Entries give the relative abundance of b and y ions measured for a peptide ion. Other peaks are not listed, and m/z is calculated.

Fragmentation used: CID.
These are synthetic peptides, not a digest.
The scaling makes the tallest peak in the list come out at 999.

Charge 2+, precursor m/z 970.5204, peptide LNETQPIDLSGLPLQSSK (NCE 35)
```text
- (321.177 1) "y3"
- (458.225 11) "b4"
- (515.301 22) "y10^2"
- (572.814 1) "y11^2"
- (586.283 1) "b5"
- (629.356 2) "y12^2"
- (659.372 1) "y6"
- (683.336 999) "b6"
- (741.912 4) "y14^2"
- (772.456 1) "y7"
- (796.420 290) "b7"
- (829.478 3) "y8"
- (911.447 1) "b8"
- (913.978 2) "y17^2"
- (916.510 2) "y9"
- (1024.531 2) "b9"
- (1029.594 2) "y10"
- (1111.563 9) "b10"
- (1144.621 209) "y11"
- (1168.584 5) "b11"
- (1257.705 438) "y12"
- (1354.758 1) "y13"
- (1482.816 3) "y14"
- (1793.928 1) "b17"
```

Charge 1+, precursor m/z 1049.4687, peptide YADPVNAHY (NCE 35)
```text
- (319.140 43) "y2"
- (350.135 4) "b3"
- (390.177 17) "y3"
- (447.187 2) "b4"
- (504.220 67) "y4"
- (546.256 9) "b5"
- (603.289 9) "y5"
- (660.299 28) "b6"
- (700.341 999) "y6"
- (731.336 146) "b7"
- (815.368 74) "y7"
- (868.395 413) "b8"
- (886.405 38) "y8"
```

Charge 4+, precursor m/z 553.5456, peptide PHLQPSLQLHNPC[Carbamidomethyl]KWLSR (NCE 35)
```text
- (175.119 41) "y1"
- (188.121 4) "y3^2"
- (230.475 21) "y5^3"
- (235.119 541) "b2"
- (262.151 59) "y2"
- (281.161 100) "y4^2"
- (287.161 35) "b5^2"
- (330.677 91) "b6^2"
- (345.208 54) "y5^2"
- (348.203 87) "b3"
- (354.183 25) "y8^3"
- (375.235 278) "y3"
- (387.219 82) "b7^2"
- (399.870 106) "y9^3"
- (422.563 47) "b11^3"
- (425.224 74) "y6^2"
- (437.564 87) "y10^3"
- (451.248 135) "b8^2"
- (476.262 413) "b4"
- (480.251 104) "y11^3"
- (507.790 74) "b9^2"
- (508.258 69) "b13^3"
- (517.945 278) "y12^3"
- (530.771 308) "y8^2"
- (561.314 328) "y4"
- (573.314 135) "b5"
- (576.320 83) "b10^2"
- (599.301 639) "y9^2"
- (612.982 106) "b15^3"
- (621.993 88) "y15^3"
- (633.341 103) "b11^2"
- (655.843 651) "y10^2"
- (659.688 239) "y16^3"
- (660.346 388) "b6"
- (679.688 39) "b17^3"
- (681.867 62) "b12^2"
- (689.409 85) "y5"
- (705.374 273) "y17^3"
- (719.872 590) "y11^2"
- (761.883 264) "b13^2"
- (773.430 174) "b7"
- (776.414 389) "y12^2"
- (819.930 104) "y13^2"
- (825.930 286) "b14^2"
- (849.440 21) "y6"
- (868.457 999) "y14^2"
- (901.489 95) "b8"
- (918.970 8) "b15^2"
- (932.486 27) "y15^2"
- (946.493 78) "y7"
- (975.512 1) "b16^2"
- (1014.573 27) "b9"
- (1019.028 4) "b17^2"
- (1057.557 1) "y17^2"
- (1060.536 28) "y8"
- (1151.632 5) "b10"
- (1197.595 4) "y9"
- (1265.675 7) "b11"
- (1310.679 2) "y10"
- (1362.728 4) "b12"
```

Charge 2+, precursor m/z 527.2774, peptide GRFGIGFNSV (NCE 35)
```text
- (205.118 170) "y2"
- (214.130 62) "b2"
- (266.156 2) "b5^2"
- (319.161 190) "y3"
- (361.198 40) "b3"
- (368.200 9) "b7^2"
- (418.220 125) "b4"
- (425.222 65) "b8^2"
- (466.230 56) "y4"
- (468.738 999) "b9^2"
- (498.767 5) "y9^2"
- (531.304 58) "b5"
- (588.325 122) "b6"
- (636.335 40) "y6"
- (693.357 27) "y7"
- (735.394 408) "b7"
- (840.425 113) "y8"
- (849.437 325) "b8"
- (936.469 82) "b9"
```

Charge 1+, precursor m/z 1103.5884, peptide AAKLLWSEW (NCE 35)
```text
- (384.261 57) "b4"
- (421.172 19) "y3"
- (497.345 290) "b5"
- (607.251 29) "y4"
- (683.424 598) "b6"
- (720.335 79) "y5"
- (770.456 254) "b7"
- (833.419 26) "y6"
- (899.499 999) "b8"
- (961.514 143) "y7"
```

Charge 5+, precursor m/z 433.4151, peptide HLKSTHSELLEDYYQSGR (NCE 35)
```text
- (126.079 1) "b2^2"
- (127.087 1) "b3^3"
- (156.097 5) "b4^3"
- (160.090 13) "y3^2"
- (175.119 19) "y1"
- (189.780 1) "b5^3"
- (190.126 1) "b3^2"
- (224.119 77) "y4^2"
- (232.140 82) "y2"
- (235.466 15) "b6^3"
- (251.150 43) "b2"
- (264.477 3) "b7^3"
- (284.166 7) "b5^2"
- (305.651 165) "y5^2"
- (319.172 470) "y3"
- (345.186 55) "b9^3"
- (352.696 16) "b6^2"
- (379.245 18) "b3"
- (382.880 352) "b10^3"
- (387.182 33) "y6^2"
- (396.212 36) "b7^2"
- (425.895 227) "b11^3"
- (444.696 18) "y7^2"
- (447.231 596) "y4"
- (460.733 39) "b8^2"
- (464.237 735) "b12^3"
- (466.277 18) "b4"
- (517.275 302) "b9^2"
- (518.591 492) "b13^3"
- (565.759 41) "y9^2"
- (567.325 26) "b5"
- (572.946 183) "b14^3"
- (573.817 152) "b10^2"
- (595.608 5) "y15^3"
- (610.294 84) "y5"
- (615.632 34) "b15^3"
- (622.301 15) "y10^2"
- (638.306 38) "y16^3"
- (638.338 38) "b11^2"
- (644.643 2) "b16^3"
- (663.650 3) "b17^3"
- (686.823 28) "y11^2"
- (695.852 999) "b12^2"
- (704.384 2) "b6"
- (773.358 1) "y6"
- (777.383 242) "b13^2"
- (849.392 1) "y14^2"
- (858.915 3) "b14^2"
- (888.385 1) "y7"
- (892.908 1) "y15^2"
- (920.458 1) "b8"
- (966.460 1) "b16^2"
- (1033.542 1) "b9"
```

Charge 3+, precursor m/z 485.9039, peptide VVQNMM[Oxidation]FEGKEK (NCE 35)
```text
- (138.581 1) "y2^2"
- (147.113 6) "y1"
- (199.144 85) "b2"
- (231.140 3) "y4^2"
- (276.155 4) "y2"
- (295.661 2) "y5^2"
- (327.203 18) "b3"
- (369.195 7) "y6^2"
- (404.250 5) "y3"
- (441.246 10) "b4"
- (442.713 14) "y7^2"
- (461.272 23) "y4"
- (508.233 7) "y8^2"
- (565.254 107) "y9^2"
- (572.286 11) "b5"
- (590.314 14) "y5"
- (590.778 14) "b10^2"
- (629.284 999) "y10^2"
- (655.299 15) "b11^2"
- (678.818 146) "y11^2"
- (719.321 4) "b6"
- (737.383 6) "y6"
- (884.418 2) "y7"
- (1015.459 1) "y8"
- (1052.454 1) "b9"
- (1129.502 2) "y9"
```

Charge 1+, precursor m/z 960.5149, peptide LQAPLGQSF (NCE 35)
```text
- (313.187 4) "b3"
- (381.177 6) "y3"
- (410.240 3) "b4"
- (438.198 9) "y4"
- (523.324 50) "b5"
- (551.282 6) "y5"
- (580.345 52) "b6"
- (648.335 999) "y6"
- (708.404 246) "b7"
- (719.372 585) "y7"
- (795.436 143) "b8"
- (847.431 9) "y8"
```

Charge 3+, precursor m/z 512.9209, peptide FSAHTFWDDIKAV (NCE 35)
```text
- (159.113 29) "y3^2"
- (189.123 35) "y2"
- (222.106 12) "b4^2"
- (235.108 153) "b2"
- (273.168 25) "y5^2"
- (317.218 103) "y3"
- (330.682 83) "y6^2"
- (346.164 70) "b6^2"
- (423.721 240) "y7^2"
- (430.302 419) "y4"
- (439.203 999) "b7^2"
- (443.204 179) "b4"
- (496.717 938) "b8^2"
- (497.256 819) "y8^2"
- (544.251 17) "b5"
- (545.329 384) "y5"
- (554.230 239) "b9^2"
- (610.772 95) "b10^2"
- (616.309 48) "y10^2"
- (651.828 284) "y11^2"
- (660.356 554) "y6"
- (674.820 105) "b11^2"
- (691.320 240) "b6"
- (695.344 293) "y12^2"
- (710.338 270) "b12^2"
- (846.436 118) "y7"
- (877.399 110) "b7"
- (992.426 26) "b8"
- (993.504 7) "y8"
- (1094.552 10) "y9"
- (1107.453 13) "b9"
```

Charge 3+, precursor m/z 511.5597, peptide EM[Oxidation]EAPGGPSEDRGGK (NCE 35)
```text
- (204.134 1) "y2"
- (209.132 4) "y4^2"
- (261.156 3) "y3"
- (266.646 1) "y5^2"
- (277.085 4) "b2"
- (331.167 1) "y6^2"
- (374.683 1) "y7^2"
- (406.128 2) "b3"
- (417.257 5) "y4"
- (423.209 9) "y8^2"
- (451.720 16) "y9^2"
- (477.165 2) "b4"
- (480.231 31) "y10^2"
- (528.757 999) "y11^2"
- (532.284 3) "y5"
- (564.276 93) "y12^2"
- (574.218 1) "b5"
- (628.797 179) "y13^2"
- (631.239 1) "b6"
- (636.762 1) "b12^2"
- (661.326 1) "y6"
- (688.261 1) "b7"
- (693.783 2) "b14^2"
- (702.315 1) "y14^2"
- (748.358 1) "y7"
- (845.411 1) "y8"
- (902.433 1) "y9"
- (959.454 1) "y10"
- (1001.388 1) "b10"
- (1056.507 1) "y11"
- (1116.415 1) "b11"
```

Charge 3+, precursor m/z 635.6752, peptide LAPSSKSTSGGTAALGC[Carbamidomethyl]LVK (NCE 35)
```text
- (180.136 20) "y3^2"
- (185.128 18) "b2"
- (246.181 49) "y2"
- (260.152 25) "y4^2"
- (282.181 61) "b3"
- (336.190 13) "b7^2"
- (345.204 19) "y6^2"
- (359.265 30) "y3"
- (369.213 48) "b4"
- (386.714 13) "b8^2"
- (416.241 42) "y8^2"
- (430.230 27) "b9^2"
- (456.245 50) "b5"
- (466.765 21) "y9^2"
- (487.251 29) "b11^2"
- (495.276 38) "y10^2"
- (519.296 200) "y4"
- (523.787 49) "y11^2"
- (537.775 108) "b12^2"
- (567.303 68) "y12^2"
- (573.293 357) "b13^2"
- (576.317 951) "y5"
- (584.340 98) "b6"
- (608.812 540) "b14^2"
- (665.354 667) "b15^2"
- (671.372 73) "b7"
- (689.401 438) "y6"
- (693.865 93) "b16^2"
- (725.390 85) "y15^2"
- (760.439 999) "y7"
- (768.906 115) "y16^2"
- (772.420 59) "b8"
- (773.880 91) "b17^2"
- (812.422 273) "y17^2"
- (830.422 302) "b18^2"
- (831.476 343) "y8"
- (859.452 77) "b9"
- (860.949 570) "y18^2"
- (879.956 486) "b19^2"
- (896.467 86) "y19^2"
- (916.473 36) "b10"
- (932.523 29) "y9"
- (973.495 39) "b11"
- (989.545 28) "y10"
- (1046.566 27) "y11"
- (1074.543 61) "b12"
- (1133.598 11) "y12"
- (1145.580 16) "b13"
- (1216.617 17) "b14"
- (1234.646 7) "y13"
- (1321.678 8) "y14"
- (1329.701 1) "b15"
- (1449.773 1) "y15"
```

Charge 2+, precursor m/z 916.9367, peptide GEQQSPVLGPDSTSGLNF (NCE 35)
```text
- (280.129 28) "y2"
- (315.130 12) "b3"
- (393.213 4) "y3"
- (443.188 56) "b4"
- (450.235 11) "y4"
- (530.221 187) "b5"
- (537.267 22) "y5"
- (627.273 14) "b6"
- (638.314 14) "y6"
- (725.346 35) "y7"
- (726.342 324) "b7"
- (839.426 900) "b8"
- (840.373 299) "y8"
- (896.447 133) "b9"
- (937.426 135) "y9"
- (993.500 7) "b10"
- (994.448 999) "y10"
- (1107.532 526) "y11"
- (1108.527 279) "b11"
- (1195.559 21) "b12"
- (1206.600 18) "y12"
- (1296.607 42) "b13"
- (1303.653 350) "y13"
- (1383.639 38) "b14"
- (1390.685 149) "y14"
- (1440.660 10) "b15"
- (1518.743 15) "y15"
- (1553.744 103) "b16"
- (1667.787 2) "b17"
```

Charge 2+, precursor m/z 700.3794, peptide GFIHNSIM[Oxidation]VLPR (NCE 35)
```text
- (205.097 11) "b2"
- (272.172 222) "y2"
- (318.181 15) "b3"
- (385.203 195) "b7^2"
- (385.256 195) "y3"
- (416.241 11) "y7^2"
- (455.240 217) "b4"
- (473.263 16) "y8^2"
- (484.324 117) "y4"
- (508.255 16) "b9^2"
- (541.792 999) "y9^2"
- (569.283 267) "b5"
- (598.334 249) "y10^2"
- (613.324 25) "b11^2"
- (631.360 190) "y5"
- (656.315 135) "b6"
- (671.869 188) "y11^2"
- (744.444 138) "y6"
- (769.399 101) "b7"
- (831.476 422) "y7"
- (916.435 71) "b8"
- (945.519 790) "y8"
- (1015.503 160) "b9"
- (1082.578 296) "y9"
- (1128.587 422) "b10"
- (1195.662 21) "y10"
- (1225.640 44) "b11"
```

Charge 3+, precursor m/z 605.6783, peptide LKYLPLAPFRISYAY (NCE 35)
```text
- (182.081 40) "y1"
- (203.128 1) "b3^2"
- (242.186 2) "b2"
- (253.118 30) "y2"
- (308.197 1) "b5^2"
- (364.739 4) "b6^2"
- (386.703 37) "y6^2"
- (400.257 49) "b7^2"
- (405.250 6) "b3"
- (416.182 52) "y3"
- (448.784 6) "b8^2"
- (460.237 3) "y7^2"
- (503.214 11) "y4"
- (508.764 230) "y8^2"
- (518.334 14) "b4"
- (522.318 8) "b9^2"
- (544.282 65) "y9^2"
- (600.369 1) "b10^2"
- (615.386 3) "b5"
- (616.298 9) "y5"
- (649.351 30) "y11^2"
- (656.911 19) "b11^2"
- (700.427 268) "b12^2"
- (705.893 3) "y12^2"
- (728.471 24) "b6"
- (772.399 10) "y6"
- (781.958 274) "b13^2"
- (787.424 35) "y13^2"
- (799.508 139) "b7"
- (817.477 999) "b14^2"
- (851.472 1) "y14^2"
- (896.560 1) "b8"
- (919.467 5) "y7"
- (1016.520 65) "y8"
- (1043.629 1) "b9"
- (1087.557 3) "y9"
```